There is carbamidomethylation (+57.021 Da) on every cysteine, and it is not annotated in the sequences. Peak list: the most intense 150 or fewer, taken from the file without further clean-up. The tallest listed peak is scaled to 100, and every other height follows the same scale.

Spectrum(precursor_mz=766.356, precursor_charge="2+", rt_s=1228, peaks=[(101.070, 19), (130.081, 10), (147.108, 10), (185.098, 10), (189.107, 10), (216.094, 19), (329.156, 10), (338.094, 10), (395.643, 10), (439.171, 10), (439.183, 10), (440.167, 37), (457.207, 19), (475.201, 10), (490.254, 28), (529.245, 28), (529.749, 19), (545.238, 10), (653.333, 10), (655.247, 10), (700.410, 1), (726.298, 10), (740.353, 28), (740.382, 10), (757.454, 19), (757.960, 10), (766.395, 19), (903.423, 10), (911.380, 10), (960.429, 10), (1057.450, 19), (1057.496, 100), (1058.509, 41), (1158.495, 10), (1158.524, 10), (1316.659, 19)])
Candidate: QSGTTPGYSYSAANK (prob. 99%)
Mods: none
Formula: C65H98N18O25
Matched intensity: 62%
Cleavages seen: 9 of 14
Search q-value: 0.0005
Identified fragments: y10 (1057.496), y10+i (1058.509), y5 (490.254), y10²⁺ (529.245), y7 (740.353), a1 (101.070), b2 (216.094), b5-H2O (457.207), y10²⁺+i (529.749), y13 (1316.659), y1-NH3 (130.081), y1 (147.108), b5 (475.201), y6 (653.333), y8 (903.423), y9 (960.429), y11 (1158.524)

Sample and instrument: In terms of species, the sample is from Vitis vinifera. Sample details: material: leaf apoplastic fluid; extract: apoplastic proteins, methanol/ammonium acetate precipitated, in-gel trypsin digest. The peptides come from proteins digested with trypsin. Instrument of acquisition: TripleTOF 6600.